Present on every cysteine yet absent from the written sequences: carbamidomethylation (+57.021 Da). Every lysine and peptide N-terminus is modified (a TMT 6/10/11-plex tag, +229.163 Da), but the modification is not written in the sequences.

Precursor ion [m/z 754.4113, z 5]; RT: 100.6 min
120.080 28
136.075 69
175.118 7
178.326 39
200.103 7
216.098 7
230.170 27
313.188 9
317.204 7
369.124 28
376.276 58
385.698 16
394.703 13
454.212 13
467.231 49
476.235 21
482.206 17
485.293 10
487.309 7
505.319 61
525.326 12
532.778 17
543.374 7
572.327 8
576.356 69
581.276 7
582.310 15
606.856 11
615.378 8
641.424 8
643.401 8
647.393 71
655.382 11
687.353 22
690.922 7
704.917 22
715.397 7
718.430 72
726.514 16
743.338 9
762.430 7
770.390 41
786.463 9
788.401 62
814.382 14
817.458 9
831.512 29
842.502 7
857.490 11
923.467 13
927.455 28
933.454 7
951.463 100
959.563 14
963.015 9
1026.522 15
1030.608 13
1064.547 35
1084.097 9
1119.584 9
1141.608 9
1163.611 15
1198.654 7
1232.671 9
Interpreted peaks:
mz,ion
376.276,y1
505.319,y2
576.356,y3
647.393,y4
718.430,y5
831.512,y6
959.563,y7
1030.608,y8
317.204,b1
485.293,b3
572.327,b4
687.353,b5
788.401,b6
951.463,b7
1064.547,b8
1163.611,b9
963.015,b14 2+
1084.097,b16 2+
1141.608,b17 2+
487.309,y2-H2O
770.390,b6-H2O
933.454,b7-H2O
923.467,a7
200.103,QA internal
216.098,SQ internal
313.188,AQL internal
120.080,immonium F
136.075,immonium Y
230.170,intact tag
Suggested sequence: SPASDTYIVFGEAKIEDLSQQAQLAAAEK (confident, 99%)
Elemental formula: C159[13C]12H274N37[15N]3O54; Calculated monoisotopic mass: 3767.0238 Da; Intensity explained: 64%; Bonds covered: 19 of 28; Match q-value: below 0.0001; From protein: Nascent polypeptide-associated complex subunit alpha (NACA, Q13765); Measured neutral mass: 3767.020 Da

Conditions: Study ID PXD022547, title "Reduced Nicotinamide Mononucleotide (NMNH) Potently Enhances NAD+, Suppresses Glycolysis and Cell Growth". The sample was sourced from Homo sapiens. Sample details: material: cultured cells. Cleaved with trypsin. Fragmentation by HCD; spectra measured on Orbitrap Fusion Lumos.